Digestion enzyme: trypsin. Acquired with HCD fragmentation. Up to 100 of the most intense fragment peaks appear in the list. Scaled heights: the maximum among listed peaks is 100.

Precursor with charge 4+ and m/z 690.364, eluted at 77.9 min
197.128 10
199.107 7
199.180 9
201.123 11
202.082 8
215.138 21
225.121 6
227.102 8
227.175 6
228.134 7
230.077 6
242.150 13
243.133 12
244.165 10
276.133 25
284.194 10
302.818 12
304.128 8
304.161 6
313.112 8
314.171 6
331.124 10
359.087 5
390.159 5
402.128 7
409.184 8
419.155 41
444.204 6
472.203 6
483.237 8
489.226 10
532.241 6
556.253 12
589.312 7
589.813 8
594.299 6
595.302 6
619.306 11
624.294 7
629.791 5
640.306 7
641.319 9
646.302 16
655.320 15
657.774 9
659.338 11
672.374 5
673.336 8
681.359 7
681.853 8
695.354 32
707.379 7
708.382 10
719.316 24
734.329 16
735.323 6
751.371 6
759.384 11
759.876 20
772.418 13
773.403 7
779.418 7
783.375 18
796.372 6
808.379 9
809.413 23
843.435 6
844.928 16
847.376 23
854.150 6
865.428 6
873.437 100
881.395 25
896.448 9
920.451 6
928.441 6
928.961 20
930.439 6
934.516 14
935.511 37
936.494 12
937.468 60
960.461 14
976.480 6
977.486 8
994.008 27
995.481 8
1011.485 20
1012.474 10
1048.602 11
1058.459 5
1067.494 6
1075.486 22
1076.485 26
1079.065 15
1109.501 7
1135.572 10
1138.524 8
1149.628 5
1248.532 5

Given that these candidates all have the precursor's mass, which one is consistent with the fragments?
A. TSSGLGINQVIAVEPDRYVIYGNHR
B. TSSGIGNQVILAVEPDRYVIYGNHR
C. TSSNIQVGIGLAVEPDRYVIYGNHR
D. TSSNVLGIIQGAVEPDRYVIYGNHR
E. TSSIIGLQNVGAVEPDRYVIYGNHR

Answer: D

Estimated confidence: 0.99
Interpreted peaks: 228.134 = internal-GAV, 284.194 = internal-LGI, 390.159 = b4, 472.203 = b5-NH3, 483.237 = y4, 489.226 = b5, 589.312 = y9²⁺, 589.813 = y9²⁺ isotope, 641.319 = b7-H2O, 646.302 = y5, 659.338 = b7, 695.354 = y11²⁺, 751.371 = y12-NH3²⁺, 759.384 = y6, 759.876 = y12²⁺, 772.418 = b8, 809.413 = y13²⁺, 844.928 = y14²⁺, 873.437 = y15²⁺, 928.961 = y16-NH3²⁺, 937.468 = y16²⁺, 994.008 = y17²⁺, 1079.065 = y19²⁺